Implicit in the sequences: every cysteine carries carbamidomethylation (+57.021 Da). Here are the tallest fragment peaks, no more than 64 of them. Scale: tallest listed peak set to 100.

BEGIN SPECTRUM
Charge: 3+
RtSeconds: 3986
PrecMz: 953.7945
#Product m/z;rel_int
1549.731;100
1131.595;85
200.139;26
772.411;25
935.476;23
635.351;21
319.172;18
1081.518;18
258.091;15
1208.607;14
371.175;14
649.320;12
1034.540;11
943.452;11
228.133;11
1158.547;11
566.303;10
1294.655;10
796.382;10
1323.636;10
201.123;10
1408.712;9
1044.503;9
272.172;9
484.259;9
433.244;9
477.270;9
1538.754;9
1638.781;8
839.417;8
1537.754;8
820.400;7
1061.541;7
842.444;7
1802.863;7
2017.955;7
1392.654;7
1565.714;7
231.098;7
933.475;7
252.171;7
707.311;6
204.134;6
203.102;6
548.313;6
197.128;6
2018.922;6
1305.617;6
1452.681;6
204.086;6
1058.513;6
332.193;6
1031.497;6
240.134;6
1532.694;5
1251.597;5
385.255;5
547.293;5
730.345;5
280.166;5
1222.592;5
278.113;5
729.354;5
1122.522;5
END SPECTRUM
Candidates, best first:
#1 TEKPCLLSEYTENYPVYHSYLPR, probability 0.99
Chemical formula: C130H191N31O40S
Share of listed intensity explained: 42%
Bonds covered: 16 of 22
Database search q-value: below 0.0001
Peak assignments:
y2: 272.172
y3: 385.255
y4: 548.313
y5: 635.351
y6: 772.411
y7: 935.476
y8: 1034.540
y9: 1131.595
y9²⁺: 566.303
y10: 1294.655
y11: 1408.712
y12: 1537.754
y13: 1638.781
y16: 2017.955
b2: 231.098
b6: 729.354
b7: 842.444
b9: 1058.513
b13: 1565.714
b11-NH3: 1305.617
a2: 203.102
internal PCL: 371.175
internal PCLL: 484.259
y12 M+1: 1538.754
Apparently also in the isolation window: NLKPEDFQLLCLDGSR, 2+, precursor 952.98. Ions: b2 228.133, y3 319.172, y6 707.311, y7 820.400, y9 1061.541, y10 1208.607, y11 1323.636, y12 1452.681, y13 1549.731

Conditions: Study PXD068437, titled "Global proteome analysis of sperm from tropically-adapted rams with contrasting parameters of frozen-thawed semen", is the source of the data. organism=Ovis aries. Experimental condition: strain: hair sheep. Proteins were proteolysed with trypsin. The experiment used Q Exactive Plus as its mass spectrometer.